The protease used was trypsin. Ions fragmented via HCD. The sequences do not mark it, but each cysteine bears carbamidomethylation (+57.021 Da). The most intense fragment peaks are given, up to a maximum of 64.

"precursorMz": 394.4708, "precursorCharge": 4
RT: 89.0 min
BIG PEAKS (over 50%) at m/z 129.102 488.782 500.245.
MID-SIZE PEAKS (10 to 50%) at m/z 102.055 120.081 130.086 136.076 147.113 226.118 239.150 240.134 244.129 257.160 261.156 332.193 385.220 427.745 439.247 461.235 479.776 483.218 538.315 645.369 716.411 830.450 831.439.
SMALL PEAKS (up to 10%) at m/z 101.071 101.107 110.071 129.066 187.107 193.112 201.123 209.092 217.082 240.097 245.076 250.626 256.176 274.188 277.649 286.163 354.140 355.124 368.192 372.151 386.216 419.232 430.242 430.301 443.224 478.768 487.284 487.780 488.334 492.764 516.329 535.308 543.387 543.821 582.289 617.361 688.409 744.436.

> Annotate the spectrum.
{"y1 +K": 147.113, "y2 +N": 261.156, "y3 +A": 332.193, "y4 +E": 461.235, "y7++ +RFL": 439.247, "y8++ +V": 488.782, "y9++ +V": 538.315, "b2 +KQ": 257.160, "b3 +Q": 385.220, "b3++": 193.112, "b4 +D": 500.245, "b4++": 250.626, "b7++ +VVR": 427.745, "y1-H2O": 129.102, "y1-NH3": 130.086, "y2-NH3": 244.129, "y4-H2O": 443.224, "y7-H2O++": 430.242, "y8-H2O++": 479.776, "b2-H2O": 239.150, "b2-NH3": 240.134, "b2-H2O++": 120.081, "b3-NH3": 368.192, "b4-NH3": 483.218, "b5-NH3": 582.289, "b7-NH3++": 419.232, "b8-NH3++": 492.764, "a1": 101.107, "internal VR": 256.176, "internal QQD": 372.151, "internal VRFL": 516.329, "imm(Q)": 101.071, "imm(E)": 102.055}

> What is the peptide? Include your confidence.
KQQDVVRFLEANK
Confidence in the match: very strong, 99%

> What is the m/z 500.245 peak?
m/z 500.245 is due to b4, that is, the first 4 residues (KQQD), charge 1+.

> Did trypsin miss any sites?
2, C-terminal to K1 and R7.

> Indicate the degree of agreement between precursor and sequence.
Calculated m/z: 394.4717; error: -2.2 ppm.